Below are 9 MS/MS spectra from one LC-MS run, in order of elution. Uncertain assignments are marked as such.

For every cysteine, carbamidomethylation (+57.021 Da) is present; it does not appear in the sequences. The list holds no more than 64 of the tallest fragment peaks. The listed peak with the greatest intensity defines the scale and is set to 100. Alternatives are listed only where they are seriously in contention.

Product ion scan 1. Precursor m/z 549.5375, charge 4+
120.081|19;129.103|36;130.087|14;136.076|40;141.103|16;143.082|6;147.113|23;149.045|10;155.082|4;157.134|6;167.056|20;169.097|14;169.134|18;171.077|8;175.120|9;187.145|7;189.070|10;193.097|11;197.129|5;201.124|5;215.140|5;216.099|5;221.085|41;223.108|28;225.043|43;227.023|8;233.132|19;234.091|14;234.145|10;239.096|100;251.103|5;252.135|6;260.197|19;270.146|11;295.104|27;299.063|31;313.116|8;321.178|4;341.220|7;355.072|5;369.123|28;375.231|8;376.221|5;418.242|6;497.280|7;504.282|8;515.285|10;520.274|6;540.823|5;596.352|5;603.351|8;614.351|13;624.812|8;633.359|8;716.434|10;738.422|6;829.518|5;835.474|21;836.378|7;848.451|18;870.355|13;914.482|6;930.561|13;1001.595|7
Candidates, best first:
1) DKTVAVLGYGSQGHAHAQN[Deamidated]LK (prob. 75%)
Explained peaks:
136.08 → imm(Y)
129.10 → y1-H2O
147.11 → y1
260.20 → y2
130.09 → y1-NH3
614.35 → b6
515.29 → b5
624.81 → y12²⁺
375.23 → y3
497.28 → b5-H2O
596.35 → b6-H2O

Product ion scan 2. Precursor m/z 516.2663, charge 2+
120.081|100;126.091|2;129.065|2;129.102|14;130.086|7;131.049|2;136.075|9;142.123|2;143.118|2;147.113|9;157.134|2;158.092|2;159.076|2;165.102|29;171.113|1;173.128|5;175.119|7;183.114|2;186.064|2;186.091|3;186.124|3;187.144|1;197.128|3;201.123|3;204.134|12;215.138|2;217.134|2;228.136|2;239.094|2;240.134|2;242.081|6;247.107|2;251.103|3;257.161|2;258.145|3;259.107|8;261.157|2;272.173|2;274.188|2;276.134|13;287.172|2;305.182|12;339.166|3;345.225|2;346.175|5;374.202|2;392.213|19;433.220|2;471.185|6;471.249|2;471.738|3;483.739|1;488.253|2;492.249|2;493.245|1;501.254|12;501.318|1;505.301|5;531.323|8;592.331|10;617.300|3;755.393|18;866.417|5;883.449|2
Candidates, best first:
1) FQYSISTGK as its M+1 isotope (prob. 99%)
Explained peaks:
120.08 → imm(F)
392.21 → y4
755.39 → y7
129.10 → y1-H2O
276.13 → b2
305.18 → y3
204.13 → y2
592.33 → y6
136.08 → imm(Y)
147.11 → y1
259.11 → b2-NH3
130.09 → y1-NH3
505.30 → y5
173.13 → internal-SI-CO
201.12 → internal-SI
186.12 → y2-H2O
251.10 → internal-YS
433.22 → y8-H2O²⁺
159.08 → internal-TG
183.11 → internal-SI-H2O
883.45 → y8
374.20 → y4-H2O
287.17 → y3-H2O

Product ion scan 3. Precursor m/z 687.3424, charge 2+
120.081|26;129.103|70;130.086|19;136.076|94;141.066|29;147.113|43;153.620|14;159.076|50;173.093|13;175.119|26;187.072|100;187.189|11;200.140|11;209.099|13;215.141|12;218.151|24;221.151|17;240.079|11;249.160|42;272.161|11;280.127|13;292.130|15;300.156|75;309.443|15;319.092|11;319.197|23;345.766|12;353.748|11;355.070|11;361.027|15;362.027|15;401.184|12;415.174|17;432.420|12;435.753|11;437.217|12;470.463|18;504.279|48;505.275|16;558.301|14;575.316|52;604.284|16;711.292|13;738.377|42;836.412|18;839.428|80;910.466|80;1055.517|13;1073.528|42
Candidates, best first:
1) GELYATYAGQTAK as its M+1 isotope (prob. 99%)
Explained peaks:
187.07 → b2
136.08 → imm(Y)
910.47 → y9
839.43 → y8
300.16 → b3
129.10 → y1-H2O
575.32 → y6
159.08 → a2
504.28 → y5
147.11 → y1
1073.53 → y10
738.38 → y7
218.15 → y2
319.20 → y3
130.09 → y1-NH3
292.13 → internal-YAG
173.09 → internal-AT
1055.52 → y10-H2O
272.16 → a3
200.14 → y2-H2O

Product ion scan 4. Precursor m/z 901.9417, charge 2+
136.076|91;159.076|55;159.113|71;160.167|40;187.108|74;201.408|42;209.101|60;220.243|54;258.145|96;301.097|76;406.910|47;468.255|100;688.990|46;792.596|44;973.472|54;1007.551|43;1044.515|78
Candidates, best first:
1) SVAAASGDVAYDINPSHK as its M+1 isotope (prob. 90%)
Explained peaks:
468.26 → y4
258.15 → b3
136.08 → imm(Y)
1044.52 → y9
187.11 → b2
159.11 → a2
159.08 → internal-AS
973.47 → y8

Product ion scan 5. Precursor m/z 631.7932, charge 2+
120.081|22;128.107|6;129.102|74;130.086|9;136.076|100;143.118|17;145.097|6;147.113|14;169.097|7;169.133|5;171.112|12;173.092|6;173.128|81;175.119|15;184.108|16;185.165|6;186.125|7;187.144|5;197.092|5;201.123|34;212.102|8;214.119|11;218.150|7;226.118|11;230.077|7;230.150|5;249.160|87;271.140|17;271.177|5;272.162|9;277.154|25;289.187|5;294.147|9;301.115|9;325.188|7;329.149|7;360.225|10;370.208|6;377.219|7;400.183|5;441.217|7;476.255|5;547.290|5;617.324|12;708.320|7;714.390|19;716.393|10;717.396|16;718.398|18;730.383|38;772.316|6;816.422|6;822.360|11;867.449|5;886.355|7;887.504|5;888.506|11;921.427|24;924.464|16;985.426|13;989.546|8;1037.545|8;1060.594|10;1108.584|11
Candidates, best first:
1) YIVNSEDFM[Oxidation]K as its M+1 isotope (prob. 90%)
Explained peaks:
136.08 → imm(Y)
249.16 → a2
129.10 → y1-H2O
277.15 → b2
921.43 → y8-CH4SO
120.08 → imm(F)
147.11 → y1
985.43 → y8
822.36 → y7-CH4SO
130.09 → y1-NH3
294.15 → y2
886.36 → y7
377.22 → y3-CH4SO
441.22 → y3
708.32 → y6-CH4SO
772.32 → y6
230.15 → y2-CH4SO

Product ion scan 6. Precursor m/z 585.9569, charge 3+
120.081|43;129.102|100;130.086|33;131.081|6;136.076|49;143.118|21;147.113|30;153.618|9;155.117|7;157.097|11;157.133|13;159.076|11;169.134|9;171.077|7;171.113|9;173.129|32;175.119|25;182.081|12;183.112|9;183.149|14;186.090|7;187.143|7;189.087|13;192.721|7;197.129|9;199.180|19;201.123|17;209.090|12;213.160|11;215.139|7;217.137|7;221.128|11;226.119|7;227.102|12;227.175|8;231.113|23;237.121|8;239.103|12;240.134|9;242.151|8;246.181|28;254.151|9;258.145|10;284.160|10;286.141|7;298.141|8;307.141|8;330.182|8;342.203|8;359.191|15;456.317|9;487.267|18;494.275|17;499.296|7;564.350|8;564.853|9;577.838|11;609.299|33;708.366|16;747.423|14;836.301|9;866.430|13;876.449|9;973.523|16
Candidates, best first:
1) KANMVNMTSAVN[Deamidated]GYVR (prob. 85%)
Explained peaks:
136.08 → imm(Y)
609.30 → y5
175.12 → y1
494.28 → y4
708.37 → y6
866.43 → y8
183.11 → b2-NH3

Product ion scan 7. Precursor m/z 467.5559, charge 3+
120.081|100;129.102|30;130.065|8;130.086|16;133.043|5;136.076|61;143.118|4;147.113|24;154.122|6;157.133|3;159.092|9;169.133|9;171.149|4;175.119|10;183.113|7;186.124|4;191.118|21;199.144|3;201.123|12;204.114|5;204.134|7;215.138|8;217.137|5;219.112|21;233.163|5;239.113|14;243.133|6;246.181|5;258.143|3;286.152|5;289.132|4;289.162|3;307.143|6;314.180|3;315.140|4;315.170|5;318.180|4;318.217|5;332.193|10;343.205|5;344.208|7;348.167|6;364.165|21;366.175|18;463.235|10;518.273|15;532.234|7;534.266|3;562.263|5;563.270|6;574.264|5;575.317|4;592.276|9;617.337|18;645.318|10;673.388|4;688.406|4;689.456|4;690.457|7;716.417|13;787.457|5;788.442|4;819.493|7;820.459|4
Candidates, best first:
1) KGWCLYEVGCK as its M+1 isotope (prob. 99%)
Explained peaks:
136.08 → imm(Y)
129.10 → y1-H2O
147.11 → y1
364.17 → y3
130.09 → y1-NH3
463.24 → y4
645.32 → b5
159.09 → imm(W)
592.28 → y5
532.23 → b4
344.21 → a3
307.14 → y2
574.26 → y5-H2O
133.04 → imm(C(cam))
289.13 → y2-H2O
186.12 → b2

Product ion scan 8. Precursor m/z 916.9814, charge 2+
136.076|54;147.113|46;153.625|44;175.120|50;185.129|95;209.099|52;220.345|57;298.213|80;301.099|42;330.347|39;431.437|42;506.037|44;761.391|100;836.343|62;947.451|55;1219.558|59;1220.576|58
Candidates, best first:
1) IAIITTGSQGEPMSALSR as its M+1 isotope (prob. 90%)
Explained peaks:
761.39 → y7
185.13 → b2
298.21 → b3
1219.56 → y12
947.45 → y9
175.12 → y1

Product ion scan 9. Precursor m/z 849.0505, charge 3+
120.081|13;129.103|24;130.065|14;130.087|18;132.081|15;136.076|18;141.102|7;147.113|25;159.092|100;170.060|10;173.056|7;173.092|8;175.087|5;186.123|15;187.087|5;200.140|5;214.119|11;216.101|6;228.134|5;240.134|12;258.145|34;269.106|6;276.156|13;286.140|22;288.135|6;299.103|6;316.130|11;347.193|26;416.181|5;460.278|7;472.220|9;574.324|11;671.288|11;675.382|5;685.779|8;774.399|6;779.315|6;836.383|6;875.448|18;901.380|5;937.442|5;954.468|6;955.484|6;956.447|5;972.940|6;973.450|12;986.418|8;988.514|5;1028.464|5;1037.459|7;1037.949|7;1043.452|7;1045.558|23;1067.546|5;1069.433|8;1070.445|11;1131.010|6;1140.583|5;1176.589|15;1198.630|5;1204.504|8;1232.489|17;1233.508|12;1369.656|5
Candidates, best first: no reliable match

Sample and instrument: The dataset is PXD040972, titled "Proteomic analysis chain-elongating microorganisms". A chain-elongating enrichment culture dominated by Clostridium kluyveri was grown in batch bioreactors with ethanol as the only substrate (or with added acetate or butyrate) to test whether the catabolic stoichiometry shifts, for example to direct ethanol-to-hexanoate conversion. Whole-cell shotgun proteomics compared biomass from the inoculum with samples taken at the start of later metabolic phases of the ethanol-only batch, each injected in technical replicate. Conditions of this sample: organism: Clostridium kluyveri-dominated enrichment culture; material: cell pellet; medium: mineral medium. The digesting enzyme was trypsin. Acquired on Q Exactive with HCD.